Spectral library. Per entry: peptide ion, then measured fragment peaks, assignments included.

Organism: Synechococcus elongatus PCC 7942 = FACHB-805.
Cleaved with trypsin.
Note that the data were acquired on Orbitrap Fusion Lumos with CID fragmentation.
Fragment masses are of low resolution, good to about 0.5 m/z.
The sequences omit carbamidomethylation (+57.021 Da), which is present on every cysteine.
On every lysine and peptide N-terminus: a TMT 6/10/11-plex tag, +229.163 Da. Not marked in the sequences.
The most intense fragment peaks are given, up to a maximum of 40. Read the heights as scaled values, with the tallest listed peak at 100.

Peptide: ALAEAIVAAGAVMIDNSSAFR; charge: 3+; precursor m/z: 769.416
mz=634.12 rel=100 assignment=b12^2
mz=584.59 rel=68 assignment=b11^2
mz=914.30 rel=61 assignment=b17^2
mz=699.58 rel=49 assignment=b13^2
mz=549.04 rel=43 assignment=b10^2
mz=756.22 rel=36 assignment=b14^2
mz=796.50 rel=26 assignment=y7
mz=909.50 rel=24 assignment=y8
mz=1040.57 rel=24 assignment=y9
mz=480.33 rel=18 assignment=y4
mz=520.48 rel=18
mz=948.76 rel=17 assignment=b18-H2O^2
mz=635.04 rel=15
mz=484.94 rel=14 assignment=b8^2
mz=393.26 rel=14 assignment=y3
mz=681.41 rel=13 assignment=y6
mz=984.83 rel=13
mz=1066.88 rel=13 assignment=b20^2
mz=915.09 rel=12
mz=757.29 rel=11
mz=897.64 rel=11 assignment=b7
mz=910.53 rel=11 assignment=y8 isotope
mz=798.54 rel=10 assignment=b6
mz=758.15 rel=10
mz=322.25 rel=10 assignment=y2
mz=797.50 rel=10 assignment=y7 isotope
mz=1041.54 rel=10 assignment=y9 isotope
mz=892.53 rel=9 assignment=y8-NH3
mz=585.48 rel=8
mz=1039.71 rel=8 assignment=b9
mz=984.03 rel=7 assignment=b19-H2O^2
mz=567.39 rel=7 assignment=y5
mz=449.37 rel=7 assignment=b7^2
mz=1139.63 rel=7 assignment=y10
mz=1267.03 rel=7
mz=700.55 rel=7
mz=949.56 rel=6
mz=1023.52 rel=6 assignment=y9-NH3
mz=870.74 rel=6 assignment=b16^2
mz=1067.82 rel=6
P(correct): 0.99